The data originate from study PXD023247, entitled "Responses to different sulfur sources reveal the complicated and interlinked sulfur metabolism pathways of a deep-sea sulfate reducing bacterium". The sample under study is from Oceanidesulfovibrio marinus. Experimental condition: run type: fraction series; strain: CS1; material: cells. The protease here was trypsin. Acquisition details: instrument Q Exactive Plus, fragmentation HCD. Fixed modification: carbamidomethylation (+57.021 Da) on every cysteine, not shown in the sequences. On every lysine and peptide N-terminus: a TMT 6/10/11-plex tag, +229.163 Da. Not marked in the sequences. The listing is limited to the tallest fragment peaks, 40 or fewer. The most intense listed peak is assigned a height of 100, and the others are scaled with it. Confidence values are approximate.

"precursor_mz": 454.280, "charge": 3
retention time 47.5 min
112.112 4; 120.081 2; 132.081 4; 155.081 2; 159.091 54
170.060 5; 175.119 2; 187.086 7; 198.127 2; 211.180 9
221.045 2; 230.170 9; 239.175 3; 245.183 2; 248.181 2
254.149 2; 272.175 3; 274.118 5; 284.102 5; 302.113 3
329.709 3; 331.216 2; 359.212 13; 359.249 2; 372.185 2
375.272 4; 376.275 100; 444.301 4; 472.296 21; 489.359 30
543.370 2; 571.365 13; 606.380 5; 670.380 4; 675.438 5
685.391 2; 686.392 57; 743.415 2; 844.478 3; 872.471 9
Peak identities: {"376.275": "y1 +K", "489.359": "y2 +I", "245.183": "y2^2+", "675.438": "y3 +W", "359.212": "b1 +E", "472.296": "b2 +I", "571.365": "b3 +V", "686.392": "b4 +D", "872.471": "b5 +W", "359.249": "y1-NH3", "329.709": "y3-NH3^2+", "331.216": "a1", "444.301": "a2", "543.370": "a3", "844.478": "a5", "274.118": "int(DW-CO)", "302.113": "int(DW)", "159.091": "imm W", "230.170": "tag ion"}
Leading candidate: EIVDWIK
Reliability: firm
Modified residues: only the fixed ones
Molecular formula: C59[13C]8H107N11[15N]2O16
Calculated mass: 1359.8168 Da
Share of listed intensity explained: 82%
Bond coverage: 6 of 6
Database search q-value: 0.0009
Measured neutral mass: 1359.818 Da